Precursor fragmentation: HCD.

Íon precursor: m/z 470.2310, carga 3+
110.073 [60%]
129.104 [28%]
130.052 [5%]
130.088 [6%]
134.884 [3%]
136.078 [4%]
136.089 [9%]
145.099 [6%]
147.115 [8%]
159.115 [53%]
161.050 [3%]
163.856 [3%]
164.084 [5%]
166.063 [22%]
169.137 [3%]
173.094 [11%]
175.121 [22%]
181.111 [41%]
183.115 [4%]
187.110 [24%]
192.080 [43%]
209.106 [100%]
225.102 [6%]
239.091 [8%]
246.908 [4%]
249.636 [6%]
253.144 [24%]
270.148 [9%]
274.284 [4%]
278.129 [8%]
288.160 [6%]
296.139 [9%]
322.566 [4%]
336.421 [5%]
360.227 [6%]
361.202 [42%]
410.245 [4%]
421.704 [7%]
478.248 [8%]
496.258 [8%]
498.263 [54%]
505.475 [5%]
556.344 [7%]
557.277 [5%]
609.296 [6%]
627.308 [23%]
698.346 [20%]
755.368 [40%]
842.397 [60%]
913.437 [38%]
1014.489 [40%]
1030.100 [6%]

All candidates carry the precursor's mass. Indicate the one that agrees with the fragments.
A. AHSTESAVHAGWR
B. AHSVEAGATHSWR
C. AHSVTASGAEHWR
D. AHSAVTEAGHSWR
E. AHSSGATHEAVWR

Pick C, AHSVTASGAEHWR. For the b and y ions, the match counts are 5 for A, 6 for B, 15 for C, 7 for D and 5 for E.

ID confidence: 99%
Annotation: imm H 110.073, internal-TA-CO 145.099, internal-SV-CO 159.115, internal-TA 173.094, y1+ 175.121, a2+ 181.111, internal-SV 187.110, b2+ 209.106, internal-HS 225.102, y3++ 249.636, internal-SVT-H2O 270.148, b3-H2O+ 278.129, internal-SVT 288.160, b3+ 296.139, y2+ 361.202, y7++ 421.704, b5-H2O+ 478.248, b5+ 496.258, y3+ 498.263, y10++ 557.277, y4-H2O+ 609.296, y4+ 627.308, y5+ 698.346, y6+ 755.368, y7+ 842.397, y8+ 913.437, y9+ 1014.489